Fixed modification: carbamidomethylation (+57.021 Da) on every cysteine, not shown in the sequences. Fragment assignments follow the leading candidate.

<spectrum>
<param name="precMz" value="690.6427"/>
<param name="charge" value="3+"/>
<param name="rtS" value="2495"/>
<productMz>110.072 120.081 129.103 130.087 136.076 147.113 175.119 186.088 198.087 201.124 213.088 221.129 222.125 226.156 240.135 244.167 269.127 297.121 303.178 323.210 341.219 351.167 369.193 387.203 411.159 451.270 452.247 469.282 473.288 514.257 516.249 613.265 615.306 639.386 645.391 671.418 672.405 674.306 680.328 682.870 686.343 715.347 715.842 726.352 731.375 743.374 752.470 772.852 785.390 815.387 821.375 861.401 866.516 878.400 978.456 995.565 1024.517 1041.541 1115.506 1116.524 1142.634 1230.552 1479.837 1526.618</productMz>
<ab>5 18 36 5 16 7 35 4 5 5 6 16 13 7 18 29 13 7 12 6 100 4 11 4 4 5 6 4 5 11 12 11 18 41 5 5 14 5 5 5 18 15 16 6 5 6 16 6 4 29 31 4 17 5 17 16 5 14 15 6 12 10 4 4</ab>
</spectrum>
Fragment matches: y1 (175.12); y4 (514.26); y5 (615.31); y6 (686.34); y7 (815.39); y8 (978.46); y9 (1115.51); y10 (1230.55); y12++ (715.35); y13++ (772.85); y14++ (821.38); y15++ (878.40); b4-H2O (297.12); b5-H2O (411.16); internal GGA (186.09); Imm-H (110.07); Imm-Y (136.08); y12++ isotope (715.84)
Possible sequences:
1. EGGANPDAKDHYEATAMHR (confident, 99%)
Mods: none | Chemical formula: C85H128N28O31S | Taxon: Homo sapiens | Measured neutral mass: 2068.906 Da | Order not fixed by the main ion series: E1-A4, A8-K9, A16-H18

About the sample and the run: Organism(s): Homo sapiens. Acquired with HCD fragmentation.